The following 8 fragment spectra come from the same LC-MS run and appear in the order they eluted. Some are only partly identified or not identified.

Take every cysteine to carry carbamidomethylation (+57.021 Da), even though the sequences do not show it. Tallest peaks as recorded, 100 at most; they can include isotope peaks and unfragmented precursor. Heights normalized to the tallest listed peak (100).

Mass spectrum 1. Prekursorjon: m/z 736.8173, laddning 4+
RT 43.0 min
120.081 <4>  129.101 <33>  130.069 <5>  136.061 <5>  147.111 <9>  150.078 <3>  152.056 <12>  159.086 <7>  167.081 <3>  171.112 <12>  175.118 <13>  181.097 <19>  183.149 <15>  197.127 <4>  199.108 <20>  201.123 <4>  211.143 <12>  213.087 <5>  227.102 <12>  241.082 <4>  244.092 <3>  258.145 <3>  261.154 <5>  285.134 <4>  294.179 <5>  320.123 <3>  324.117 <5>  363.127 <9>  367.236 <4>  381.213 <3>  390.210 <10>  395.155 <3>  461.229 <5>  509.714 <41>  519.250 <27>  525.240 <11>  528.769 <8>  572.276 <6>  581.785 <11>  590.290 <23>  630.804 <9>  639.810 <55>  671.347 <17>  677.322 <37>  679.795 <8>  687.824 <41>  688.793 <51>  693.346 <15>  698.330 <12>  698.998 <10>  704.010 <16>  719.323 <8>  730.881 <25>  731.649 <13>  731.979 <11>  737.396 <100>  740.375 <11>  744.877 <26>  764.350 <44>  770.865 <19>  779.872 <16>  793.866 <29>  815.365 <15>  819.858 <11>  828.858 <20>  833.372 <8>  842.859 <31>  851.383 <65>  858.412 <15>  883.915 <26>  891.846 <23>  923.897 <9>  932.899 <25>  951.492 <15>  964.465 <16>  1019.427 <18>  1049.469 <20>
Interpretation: LREQGT(+79.97)ESRSS(+79.97)T(+79.97)PLPTISSSAENTR
Probability correct: 10%
Other possibilities: LREQGTES(+79.97)RSS(+79.97)T(+79.97)PLPTISSSAENTR (prob. 10%); LREQGT(+79.97)ESRS(+79.97)ST(+79.97)PLPTISSSAENTR (prob. 10%); LREQGTES(+79.97)RS(+79.97)ST(+79.97)PLPTISSSAENTR (prob. 10%)
Measured neutral mass: 2943.240 Da
Peak labels, taking the likeliest candidate: y1 175.118 | y3 390.210 | y4 519.250 | y5 590.290 | y6 677.322 | y7 764.350 | y8 851.383 | y9 964.465 | y11++ 581.785 | b14++ 891.846 | y5-H2O 572.276 | y8-H2O 833.372 | b14-H3PO4++ 842.859

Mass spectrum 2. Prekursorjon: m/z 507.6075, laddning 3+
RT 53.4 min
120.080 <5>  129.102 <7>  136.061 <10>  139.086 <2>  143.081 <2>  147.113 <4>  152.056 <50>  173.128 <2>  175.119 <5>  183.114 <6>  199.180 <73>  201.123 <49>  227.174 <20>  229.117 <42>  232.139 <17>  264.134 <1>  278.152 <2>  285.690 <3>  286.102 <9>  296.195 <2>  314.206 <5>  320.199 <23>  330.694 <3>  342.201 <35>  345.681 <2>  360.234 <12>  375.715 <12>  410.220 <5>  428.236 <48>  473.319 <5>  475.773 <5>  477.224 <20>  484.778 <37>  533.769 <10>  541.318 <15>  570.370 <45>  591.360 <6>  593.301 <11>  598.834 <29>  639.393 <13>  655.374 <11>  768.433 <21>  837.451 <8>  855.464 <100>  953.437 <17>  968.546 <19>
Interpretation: ILDLISES(+79.97)PIKGR
Probability correct: 99%
Theoretical neutral mass: 1519.8011 Da
Cleavages seen: 9 of 12
From protein: Heterogeneous nuclear ribonucleoprotein K (HNRNPK, P61978)
Location: 209-221
Measured neutral mass: 1519.801 Da
Specificity: one end was not made by the enzyme
Peak labels: y1 175.119 | y2 232.139 | y3 360.234 | y4 473.319 | y5 570.370 | y5++ 285.690 | y8 953.437 | y8++ 477.224 | y9++ 533.769 | b2 227.174 | b3 342.201 | y6-H3PO4 639.393 | y6-H3PO4++ 320.199 | y7-H3PO4 768.433 | y8-H3PO4 855.464 | y8-H3PO4++ 428.236 | y9-H3PO4 968.546 | y9-H3PO4++ 484.778 | y10-H3PO4++ 541.318 | y11-H3PO4++ 598.834 | y12-H3PO4++ 655.374 | a2 199.180 | a3 314.206 | internal-IS-CO 173.128 | internal-IS-H2O 183.114 | internal-IS 201.123 | internal-LD 229.117

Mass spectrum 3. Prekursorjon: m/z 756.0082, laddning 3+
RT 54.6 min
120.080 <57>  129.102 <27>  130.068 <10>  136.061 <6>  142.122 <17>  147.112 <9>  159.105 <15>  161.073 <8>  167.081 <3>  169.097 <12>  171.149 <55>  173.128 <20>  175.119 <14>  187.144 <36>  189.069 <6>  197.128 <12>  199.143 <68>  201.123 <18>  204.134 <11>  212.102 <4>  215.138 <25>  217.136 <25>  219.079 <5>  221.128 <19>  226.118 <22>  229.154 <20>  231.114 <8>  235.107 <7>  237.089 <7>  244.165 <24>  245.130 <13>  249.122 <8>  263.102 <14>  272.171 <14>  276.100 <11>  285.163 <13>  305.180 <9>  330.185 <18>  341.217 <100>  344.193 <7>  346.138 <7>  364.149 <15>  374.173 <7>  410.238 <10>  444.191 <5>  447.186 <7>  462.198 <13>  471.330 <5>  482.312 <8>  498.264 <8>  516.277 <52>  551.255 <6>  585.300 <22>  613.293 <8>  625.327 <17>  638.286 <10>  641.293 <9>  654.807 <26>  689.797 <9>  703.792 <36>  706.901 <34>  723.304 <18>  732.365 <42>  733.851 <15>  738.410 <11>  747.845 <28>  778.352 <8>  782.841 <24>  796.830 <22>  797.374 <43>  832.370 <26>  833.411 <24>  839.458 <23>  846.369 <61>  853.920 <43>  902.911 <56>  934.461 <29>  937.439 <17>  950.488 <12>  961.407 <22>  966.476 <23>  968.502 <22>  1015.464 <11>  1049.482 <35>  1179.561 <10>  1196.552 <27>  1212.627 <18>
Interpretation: LSSESHHGGS(+79.97)PIHWVLPAGMS
Probability correct: 85%
Theoretical neutral mass: 2265.0038 Da
Cleavages seen: 8 of 20
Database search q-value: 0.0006
From protein: YTH domain-containing protein 1 (YTHDC1, Q96MU7)
Location: 415-435
Measured neutral mass: 2265.003 Da
Specificity: one end was not made by the enzyme
Peak labels: y2 237.089 | y5 462.198 | b2 201.123 | b6 641.293 | b7 778.352 | b13++ 703.792 | b14++ 796.830 | b15++ 846.369 | b16++ 902.911 | b19++ 1015.464 | y2-H2O 219.079 | y3-H2O 276.100 | y5-H2O 444.191 | b10-H3PO4 961.407 | b13-H3PO4++ 654.807 | b14-H3PO4++ 747.845 | b15-H3PO4++ 797.374 | b16-H3PO4++ 853.920 | b19-H3PO4++ 966.476 | a2 173.128 | a6 613.293 | internal-PAG 226.118

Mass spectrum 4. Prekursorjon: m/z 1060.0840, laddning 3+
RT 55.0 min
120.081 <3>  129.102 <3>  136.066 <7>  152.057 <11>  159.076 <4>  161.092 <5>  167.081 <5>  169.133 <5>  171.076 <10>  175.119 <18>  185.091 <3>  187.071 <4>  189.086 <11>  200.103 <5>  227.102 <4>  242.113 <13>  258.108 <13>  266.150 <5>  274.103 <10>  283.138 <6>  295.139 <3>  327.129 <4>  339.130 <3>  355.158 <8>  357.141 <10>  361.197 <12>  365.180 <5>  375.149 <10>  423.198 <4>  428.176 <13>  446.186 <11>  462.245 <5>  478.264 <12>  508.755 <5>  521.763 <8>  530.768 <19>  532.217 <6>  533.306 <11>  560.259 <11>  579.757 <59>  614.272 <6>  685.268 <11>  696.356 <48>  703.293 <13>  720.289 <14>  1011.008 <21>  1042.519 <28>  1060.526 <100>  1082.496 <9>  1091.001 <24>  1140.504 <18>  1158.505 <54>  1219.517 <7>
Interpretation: TSADAQEPAS(+79.97)PVVS(+79.97)PQQS(+79.97)PPTS(+79.97)PHTWR
Probability correct: 80%
Other possibilities: TSADAQEPAS(+79.97)PVVS(+79.97)PQQS(+79.97)PPT(+79.97)SPHTWR (prob. 5%)
From protein: RalBP1-associated Eps domain-containing protein 1 (REPS1, Q96D71)
Location: 153-179
Measured neutral mass: 3177.230 Da
Peak labels, taking the likeliest candidate: y1 175.119 | y2 361.197 | y3 462.245 | y5 696.356 | y9 1158.505 | y9++ 579.757 | b2 189.086 | b4 375.149 | b5 446.186 | b7 703.293 | y9-H2O 1140.504 | y9-H3PO4++ 530.768 | y10-H3PO4++ 614.272 | b2-H2O 171.076 | b3-H2O 242.113 | b4-H2O 357.141 | b5-H2O 428.176 | a2 161.092 | internal-SA 159.076 | internal-AD 187.071 | internal-AQ 200.103 | internal-EP 227.102 | internal-QE 258.108 | internal-SAD 274.103 | internal-QEP 355.158 | internal-PAS(+79.97)PV 532.217

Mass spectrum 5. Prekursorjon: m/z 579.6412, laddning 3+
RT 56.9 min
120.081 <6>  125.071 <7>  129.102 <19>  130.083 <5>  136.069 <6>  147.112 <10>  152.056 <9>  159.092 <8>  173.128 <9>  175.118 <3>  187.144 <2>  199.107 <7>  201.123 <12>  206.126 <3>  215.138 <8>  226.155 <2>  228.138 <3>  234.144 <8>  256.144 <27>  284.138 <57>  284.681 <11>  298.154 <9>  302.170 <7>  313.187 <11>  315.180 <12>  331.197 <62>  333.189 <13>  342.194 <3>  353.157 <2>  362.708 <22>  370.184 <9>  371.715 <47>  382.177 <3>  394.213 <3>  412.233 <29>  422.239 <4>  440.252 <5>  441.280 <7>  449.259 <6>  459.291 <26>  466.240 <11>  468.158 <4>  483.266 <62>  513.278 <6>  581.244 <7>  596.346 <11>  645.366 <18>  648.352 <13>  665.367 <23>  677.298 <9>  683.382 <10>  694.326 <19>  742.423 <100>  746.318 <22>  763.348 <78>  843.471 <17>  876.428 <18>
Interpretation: ASRPALS(+79.97)LQETRKAK at M+1
Probability correct: 30%
Other possibilities: ASRPALS(+79.97)LQ(+0.98)ETRKAK (prob. 30%)
Measured neutral mass: 1735.902 Da (M+1 peak)
Peak labels, taking the likeliest candidate: y1 147.112 | b3 315.180 | b4 412.233 | b5 483.266 | b6 596.346 | b7 763.348 | b7++ 382.177 | b8 876.428 | y1-H2O 129.102 | y2-NH3 201.123 | y7-NH3 843.471 | y7-NH3++ 422.239 | b3-NH3 298.154 | b4-H2O 394.213 | b5-NH3 466.240 | b7-H3PO4 665.367 | b7-NH3 746.318 | b7-H3PO4++ 333.189

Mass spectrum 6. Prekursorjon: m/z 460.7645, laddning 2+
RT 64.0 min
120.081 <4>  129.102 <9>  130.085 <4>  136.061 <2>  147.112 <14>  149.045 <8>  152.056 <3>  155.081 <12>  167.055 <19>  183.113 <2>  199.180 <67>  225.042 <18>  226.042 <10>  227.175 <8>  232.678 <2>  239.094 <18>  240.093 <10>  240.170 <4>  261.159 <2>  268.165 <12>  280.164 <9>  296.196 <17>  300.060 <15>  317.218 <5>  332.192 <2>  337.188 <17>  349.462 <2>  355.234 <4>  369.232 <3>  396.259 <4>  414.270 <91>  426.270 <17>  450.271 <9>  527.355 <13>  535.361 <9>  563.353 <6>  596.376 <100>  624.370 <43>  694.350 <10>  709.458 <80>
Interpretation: LLS(+79.97)LPGLK
Probability correct: 99%
Theoretical neutral mass: 919.5144 Da
Cleavages seen: 5 of 7
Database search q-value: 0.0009
From protein: TBC1 domain family member 10B (TBC1D10B, Q4KMP7)
Location: 659-666
Measured neutral mass: 919.514 Da
Specificity: one end was not made by the enzyme
Peak labels: y1 147.112 | y3 317.218 | y4 414.270 | y5 527.355 | y6 694.350 | b2 227.175 | y1-H2O 129.102 | y1-NH3 130.085 | y4-H2O 396.259 | y6-H3PO4 596.376 | y7-H3PO4 709.458 | y7-H3PO4++ 355.234 | b3-H3PO4 296.196 | b6-H3PO4 563.353 | a2 199.180 | internal-PG 155.081 | internal-LPG 268.165

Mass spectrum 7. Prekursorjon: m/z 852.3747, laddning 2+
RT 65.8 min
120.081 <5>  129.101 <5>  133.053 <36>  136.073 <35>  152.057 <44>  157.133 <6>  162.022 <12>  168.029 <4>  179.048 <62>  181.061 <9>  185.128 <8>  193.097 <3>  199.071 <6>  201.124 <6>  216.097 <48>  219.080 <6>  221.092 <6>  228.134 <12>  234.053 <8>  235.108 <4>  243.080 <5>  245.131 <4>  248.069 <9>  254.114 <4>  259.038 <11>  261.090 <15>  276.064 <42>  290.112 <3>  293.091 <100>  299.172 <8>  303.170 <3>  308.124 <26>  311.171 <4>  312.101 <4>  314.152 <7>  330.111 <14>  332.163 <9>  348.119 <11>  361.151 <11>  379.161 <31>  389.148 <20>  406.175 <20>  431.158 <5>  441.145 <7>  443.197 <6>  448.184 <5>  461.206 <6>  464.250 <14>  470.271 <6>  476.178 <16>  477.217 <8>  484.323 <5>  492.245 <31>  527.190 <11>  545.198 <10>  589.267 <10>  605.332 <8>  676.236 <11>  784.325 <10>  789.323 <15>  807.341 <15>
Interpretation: SQMESMLISGYALNC
Probability correct: 99%
Theoretical neutral mass: 1702.7365 Da
Cleavages seen: 8 of 14
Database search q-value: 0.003
From protein: T-complex protein 1 subunit alpha (TCP1, P17987)
Location: 204-218
Measured neutral mass: 1702.735 Da
Specificity: one end was not made by the enzyme
Peak labels: y1 179.048 | y2 293.091 | y3 406.175 | y4 477.217 | y7 784.325 | b2 216.097 | b4 476.178 | b7 807.341 | y2-NH3 276.064 | y3-NH3 389.148 | b2-NH3 199.071 | b3-NH3 330.111 | b5-H2O 545.198 | b6-H2O 676.236 | b7-H2O 789.323 | a4 448.184 | internal-AL-CO 157.133 | internal-AL 185.128 | internal-GY-CO 193.097 | internal-IS 201.124 | internal-SM 219.080 | internal-GY 221.092 | internal-LN 228.134 | internal-YA 235.108 | internal-ME-H2O 243.080 | internal-ML 245.131 | internal-ME 261.090 | internal-SGY-H2O 290.112 | internal-ALN 299.172 | internal-SGY 308.124 | internal-SML-H2O 314.152 | internal-SML 332.163 | internal-MES 348.119 | internal-SGYA 379.161 | internal-ESML 461.206 | Imm-Y 136.073

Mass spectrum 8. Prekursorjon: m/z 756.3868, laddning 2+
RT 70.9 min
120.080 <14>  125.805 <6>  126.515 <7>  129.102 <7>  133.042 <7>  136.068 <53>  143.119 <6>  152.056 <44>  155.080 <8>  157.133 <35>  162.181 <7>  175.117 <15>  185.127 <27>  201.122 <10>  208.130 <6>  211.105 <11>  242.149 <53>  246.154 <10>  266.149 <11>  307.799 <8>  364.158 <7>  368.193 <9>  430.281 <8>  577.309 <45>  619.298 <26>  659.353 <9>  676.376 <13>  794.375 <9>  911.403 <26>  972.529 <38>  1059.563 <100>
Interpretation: ALGLSGGS(+79.97)LVSMLAR
Probability correct: 95%
Theoretical neutral mass: 1510.7579 Da
Cleavages seen: 6 of 14
From protein: 6-phosphogluconolactonase (PGLS, O95336)
Location: 42-56
Measured neutral mass: 1510.759 Da
Specificity: one end was not made by the enzyme
Peak labels: y1 175.117 | y2 246.154 | y5 577.309 | y6 676.376 | b2 185.127 | b3 242.149 | y6-NH3 659.353 | y10-H3PO4 972.529 | y11-H3PO4 1059.563 | a2 157.133 | internal-LS 201.122

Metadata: In terms of species, the sample is from Homo sapiens. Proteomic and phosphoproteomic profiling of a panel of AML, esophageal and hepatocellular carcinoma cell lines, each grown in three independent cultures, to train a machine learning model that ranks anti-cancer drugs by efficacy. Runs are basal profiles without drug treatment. The proteins underwent trypsin digestion. Acquisition was done on Q Exactive Plus.